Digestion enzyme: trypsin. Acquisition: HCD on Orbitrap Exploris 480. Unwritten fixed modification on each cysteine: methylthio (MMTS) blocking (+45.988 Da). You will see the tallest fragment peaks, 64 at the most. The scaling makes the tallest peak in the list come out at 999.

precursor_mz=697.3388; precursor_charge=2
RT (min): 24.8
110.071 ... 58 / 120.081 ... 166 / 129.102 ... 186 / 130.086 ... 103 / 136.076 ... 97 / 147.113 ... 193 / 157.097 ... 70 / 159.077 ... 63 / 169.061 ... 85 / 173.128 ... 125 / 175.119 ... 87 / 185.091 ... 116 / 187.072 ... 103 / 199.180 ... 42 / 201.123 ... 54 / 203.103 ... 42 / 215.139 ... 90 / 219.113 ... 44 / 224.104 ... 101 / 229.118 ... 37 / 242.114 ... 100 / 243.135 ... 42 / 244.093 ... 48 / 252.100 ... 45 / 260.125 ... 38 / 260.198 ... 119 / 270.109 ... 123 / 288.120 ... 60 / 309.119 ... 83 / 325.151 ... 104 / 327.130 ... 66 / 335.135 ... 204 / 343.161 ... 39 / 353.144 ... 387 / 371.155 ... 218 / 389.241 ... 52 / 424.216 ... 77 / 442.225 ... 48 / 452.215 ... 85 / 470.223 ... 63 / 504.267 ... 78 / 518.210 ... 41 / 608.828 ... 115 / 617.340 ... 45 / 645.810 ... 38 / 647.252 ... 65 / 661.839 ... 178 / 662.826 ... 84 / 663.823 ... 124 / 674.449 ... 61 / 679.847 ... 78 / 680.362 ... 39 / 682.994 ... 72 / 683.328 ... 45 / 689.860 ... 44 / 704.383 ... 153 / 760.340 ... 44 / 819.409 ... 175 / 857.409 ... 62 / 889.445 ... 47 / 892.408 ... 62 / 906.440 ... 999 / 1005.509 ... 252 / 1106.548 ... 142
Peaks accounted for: 147.113 (y1 +K), 260.198 (y2 +L), 389.241 (y3 +E), 504.267 (y4 +D), 704.383 (y6 +SL), 819.409 (y7 +D), 906.440 (y8 +S), 1005.509 (y9 +V), 1106.548 (y10 +T), 187.072 (b2 +EG), 288.120 (b3 +T), 129.102 (y1-18), 130.086 (y1-17), 169.061 (b2-18), 270.109 (b3-18), 371.155 (b4-18), 470.223 (b5-18), 159.077 (a2), 260.125 (a3), 173.128 (int TV-28), 185.091 (int TT-18), 201.123 (int TV), 203.103 (int TT), 215.139 (int EL-28), 229.118 (int LD), 243.135 (int EL)
Potential peptides:
#1 EGTTVSDSLDELK - firm
Formula: C57H96N14O26 | Theoretical neutral mass: 1392.6620 Da | Error: +0.7 ppm | Matched intensity: 54% | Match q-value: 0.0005 | Neutral mass: 1392.663 Da | Residues the ladder does not order: E1-G2, S8-L9